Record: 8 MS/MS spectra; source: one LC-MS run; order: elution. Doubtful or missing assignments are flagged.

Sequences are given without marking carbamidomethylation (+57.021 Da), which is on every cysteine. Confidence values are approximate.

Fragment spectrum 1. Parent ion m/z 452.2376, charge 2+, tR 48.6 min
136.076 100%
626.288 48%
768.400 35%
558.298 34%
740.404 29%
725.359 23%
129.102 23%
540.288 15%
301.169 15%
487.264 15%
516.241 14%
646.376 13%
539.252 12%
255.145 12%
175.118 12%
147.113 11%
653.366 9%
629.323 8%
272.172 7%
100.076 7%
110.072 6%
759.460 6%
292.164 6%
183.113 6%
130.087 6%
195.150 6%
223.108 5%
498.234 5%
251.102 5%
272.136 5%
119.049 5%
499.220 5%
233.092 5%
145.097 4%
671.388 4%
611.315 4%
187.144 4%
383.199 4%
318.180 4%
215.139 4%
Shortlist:
#1 YS[Dehydrated]IASQPR, 75%
Interpreted peaks:
- y1, 175.118
- y2, 272.172
- y4, 487.264
- y5, 558.298
- y6, 671.388
- y7, 740.404
- b2, 233.092
- y2-NH3, 255.145
- y3-NH3, 383.199
- y5-H2O, 540.288
- y6-H2O, 653.366
- a3, 318.180
- S[Dehydrated]I internal, 183.113
- imm(Y), 136.076

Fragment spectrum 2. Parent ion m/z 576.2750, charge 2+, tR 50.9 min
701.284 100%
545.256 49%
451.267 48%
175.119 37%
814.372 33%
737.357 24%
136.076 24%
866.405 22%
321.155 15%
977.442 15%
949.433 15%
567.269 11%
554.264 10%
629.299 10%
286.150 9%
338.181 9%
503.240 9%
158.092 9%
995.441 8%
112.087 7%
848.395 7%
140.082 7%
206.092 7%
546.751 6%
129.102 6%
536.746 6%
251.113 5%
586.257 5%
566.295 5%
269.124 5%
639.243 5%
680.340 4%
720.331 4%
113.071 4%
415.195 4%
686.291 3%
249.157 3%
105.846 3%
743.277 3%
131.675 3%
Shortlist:
#1 [Formyl]-TREGNDLYR, 80%
#2 T[Formyl]REGNDLYR, 5%
Species: Saccharomyces cerevisiae
Interpreted peaks (first sequence):
- y1, 175.119
- y2, 338.181
- y3, 451.267
- y4, 566.295
- y5, 680.340
- y6, 737.357
- y7, 866.405
- b2, 286.150
- b3, 415.195
- b5, 586.257
- b6, 701.284
- b7, 814.372
- b8, 977.442
- y1-NH3, 158.092
- y2-NH3, 321.155
- y6-NH3, 720.331
- y7-H2O, 848.395
- y8-NH3^2+, 503.240
- b2-NH3, 269.124
- a8, 949.433
- precursor-H2O^2+, 567.269
- imm(R-NH3), 112.087
- imm(Y), 136.076

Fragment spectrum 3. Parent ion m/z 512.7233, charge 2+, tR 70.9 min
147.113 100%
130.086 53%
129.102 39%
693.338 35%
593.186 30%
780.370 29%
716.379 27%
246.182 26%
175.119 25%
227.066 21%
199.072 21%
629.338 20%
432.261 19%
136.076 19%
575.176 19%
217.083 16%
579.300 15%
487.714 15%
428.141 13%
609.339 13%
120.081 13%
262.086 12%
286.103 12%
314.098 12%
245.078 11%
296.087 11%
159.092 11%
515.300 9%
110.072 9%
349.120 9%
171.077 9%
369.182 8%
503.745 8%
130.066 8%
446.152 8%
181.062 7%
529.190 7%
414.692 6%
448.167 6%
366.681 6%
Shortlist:
#1 [Formyl]-DTSNM[Oxidation]WVK, 85%
Modifications: formylation on the N-terminus and oxidation on M5
Intensity explained: 71%
Species: Saccharomyces cerevisiae
Interpreted peaks:
- y1, 147.113
- y2, 246.182
- y3, 432.261
- y4, 579.300
- y5, 693.338
- y6, 780.370
- b2, 245.078
- b4, 446.152
- b5, 593.186
- y1-H2O, 129.102
- y1-NH3, 130.086
- y4-CH4SO, 515.300
- y5-CH4SO, 629.338
- b2-H2O, 227.066
- b3-H2O, 314.098
- b4-H2O, 428.141
- b5-CH4SO, 529.190
- b5-H2O, 575.176
- a2, 217.083
- NM[Oxidation] internal, 262.086
- SNM[Oxidation] internal, 349.120
- NM[Oxidation]W internal, 448.167
- imm(W), 159.092

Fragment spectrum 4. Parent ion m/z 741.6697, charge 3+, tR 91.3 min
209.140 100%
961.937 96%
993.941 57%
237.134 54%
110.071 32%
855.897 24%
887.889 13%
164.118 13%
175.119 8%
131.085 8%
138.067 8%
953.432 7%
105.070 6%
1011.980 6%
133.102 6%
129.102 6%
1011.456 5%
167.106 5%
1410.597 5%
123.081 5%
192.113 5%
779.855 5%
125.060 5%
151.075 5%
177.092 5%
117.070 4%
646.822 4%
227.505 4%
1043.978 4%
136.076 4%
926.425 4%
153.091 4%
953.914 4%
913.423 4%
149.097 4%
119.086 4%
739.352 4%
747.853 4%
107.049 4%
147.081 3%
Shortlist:
#1 HVPDSEW[Oxidation]PRDYEFM[Oxidation]NIR, 30%
Interpreted peaks:
- y1, 175.119
- y11^2+, 779.855
- y13^2+, 887.889
- y15^2+, 993.941
- b2, 237.134
- y13-CH4SO^2+, 855.897
- y15-CH4SO^2+, 961.937
- a2, 209.140
- imm(H), 110.071
- imm(Y), 136.076

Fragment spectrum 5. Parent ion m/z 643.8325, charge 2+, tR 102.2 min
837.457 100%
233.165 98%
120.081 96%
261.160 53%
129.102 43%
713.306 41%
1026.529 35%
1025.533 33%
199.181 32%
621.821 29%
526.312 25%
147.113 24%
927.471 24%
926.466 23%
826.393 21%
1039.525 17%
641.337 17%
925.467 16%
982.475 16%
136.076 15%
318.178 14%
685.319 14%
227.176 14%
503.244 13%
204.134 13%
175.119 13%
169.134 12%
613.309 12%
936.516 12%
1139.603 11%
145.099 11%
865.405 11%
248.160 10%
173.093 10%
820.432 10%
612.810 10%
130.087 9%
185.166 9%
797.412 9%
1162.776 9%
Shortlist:
#1 FLVEAELVNTK + an aluminium ion in place of three protons (+23.958 Da) (site open), 90%
Species: Saccharomyces cerevisiae
Interpreted peaks:
- y1, 147.113
- y2, 248.160
- y10, 1139.603
- b2, 261.160
- b6, 713.306
- b7, 826.393
- b8, 925.467
- b9, 1039.525
- y1-H2O, 129.102
- y1-NH3, 130.087
- a2, 233.165
- a6, 685.319
- imm(F), 120.081

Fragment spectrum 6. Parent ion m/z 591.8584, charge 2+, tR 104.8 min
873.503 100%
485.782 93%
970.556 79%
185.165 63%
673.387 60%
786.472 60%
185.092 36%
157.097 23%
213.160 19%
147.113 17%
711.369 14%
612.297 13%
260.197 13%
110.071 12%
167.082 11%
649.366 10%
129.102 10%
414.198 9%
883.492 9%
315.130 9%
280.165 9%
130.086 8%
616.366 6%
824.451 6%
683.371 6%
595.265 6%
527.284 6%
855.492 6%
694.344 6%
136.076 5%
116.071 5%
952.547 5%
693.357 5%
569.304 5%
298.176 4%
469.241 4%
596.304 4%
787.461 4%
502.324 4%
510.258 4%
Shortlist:
#1 VLPSIGNE[Methyl]VLK, 90%
Modifications: methylation on E8
Intensity explained: 87%
Species: Saccharomyces cerevisiae
Interpreted peaks:
- y1, 147.113
- y2, 260.197
- y4, 502.324
- y5, 616.366
- y6, 673.387
- y7, 786.472
- y8, 873.503
- y9, 970.556
- y9^2+, 485.782
- b2, 213.160
- b8, 824.451
- y1-H2O, 129.102
- y1-NH3, 130.086
- y8-H2O, 855.492
- y9-H2O, 952.547
- a2, 185.165
- PS-CO internal, 157.097
- PS-H2O internal, 167.082
- PS internal, 185.092
- LPS-H2O internal, 280.165
- LPS internal, 298.176
- GNE[Methyl] internal, 315.130
- GNE[Methyl]V internal, 414.198
- PSIGN internal, 469.241
- PSIGNE[Methyl] internal, 612.297

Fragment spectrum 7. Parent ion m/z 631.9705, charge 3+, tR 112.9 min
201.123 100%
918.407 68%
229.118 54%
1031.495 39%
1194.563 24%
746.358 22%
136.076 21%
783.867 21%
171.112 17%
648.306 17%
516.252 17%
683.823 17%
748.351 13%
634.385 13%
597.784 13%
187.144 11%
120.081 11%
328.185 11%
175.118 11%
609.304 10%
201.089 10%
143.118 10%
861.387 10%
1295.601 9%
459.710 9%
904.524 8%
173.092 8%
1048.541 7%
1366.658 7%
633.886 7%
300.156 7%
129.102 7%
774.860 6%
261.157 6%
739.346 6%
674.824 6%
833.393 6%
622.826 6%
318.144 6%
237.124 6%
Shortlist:
#1 DIVAEATYLGDHTM[Dioxidation]AVR, 85%
Modifications: dioxidation on M14
Intensity explained: 87%
Species: Saccharomyces cerevisiae
Interpreted peaks:
- y1, 175.118
- y5, 609.304
- y6, 746.358
- y7, 861.387
- y8, 918.407
- y8^2+, 459.710
- y9, 1031.495
- y9^2+, 516.252
- y10, 1194.563
- y10^2+, 597.784
- y11, 1295.601
- y11^2+, 648.306
- y12, 1366.658
- y12^2+, 683.823
- y13^2+, 748.351
- y14^2+, 783.867
- y15^2+, 833.393
- b2, 229.118
- b3, 328.185
- y12-H2O^2+, 674.824
- y13-H2O^2+, 739.346
- y14-H2O^2+, 774.860
- a2, 201.123
- VA-CO internal, 143.118
- VA internal, 171.112
- AT internal, 173.092
- AE internal, 201.089
- VAE internal, 300.156
- imm(Y), 136.076

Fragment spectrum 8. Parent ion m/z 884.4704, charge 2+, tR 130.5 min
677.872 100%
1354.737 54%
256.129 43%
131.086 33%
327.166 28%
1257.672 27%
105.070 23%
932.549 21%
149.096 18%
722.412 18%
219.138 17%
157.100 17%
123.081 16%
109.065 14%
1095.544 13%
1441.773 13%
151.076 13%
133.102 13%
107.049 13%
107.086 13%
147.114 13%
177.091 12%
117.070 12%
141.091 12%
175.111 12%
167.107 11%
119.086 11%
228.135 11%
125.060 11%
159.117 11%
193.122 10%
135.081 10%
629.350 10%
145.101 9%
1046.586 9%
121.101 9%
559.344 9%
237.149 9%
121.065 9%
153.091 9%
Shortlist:
#1 [Formyl]-NLASPPNNPIYGLELK, 85%
Modifications: formylation on the N-terminus
Intensity explained: 50%
Species: Saccharomyces cerevisiae
Interpreted peaks:
- y1, 147.114
- y5, 559.344
- y6, 722.412
- y8, 932.549
- y9, 1046.586
- y11, 1257.672
- y11^2+, 629.350
- y12, 1354.737
- y12^2+, 677.872
- y13, 1441.773
- b2, 256.129
- b3, 327.166
- a2, 228.135

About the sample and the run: Sample organism: Saccharomyces cerevisiae. The study asks how assembly of respiratory complex IV and ATP synthase (complex V) is coordinated in yeast mitochondria, identifying the protein Mra1 as a brake on complex IV assembly. Mitochondria from wild-type and knockout yeast were analysed by complexome profiling (blue-native gel slices) and by differential label-free proteomics of triplicate mitochondrial preparations. Sample details: material: mitochondria. Proteolytic enzyme: trypsin. For these measurements the instrument was Orbitrap Exploris 480.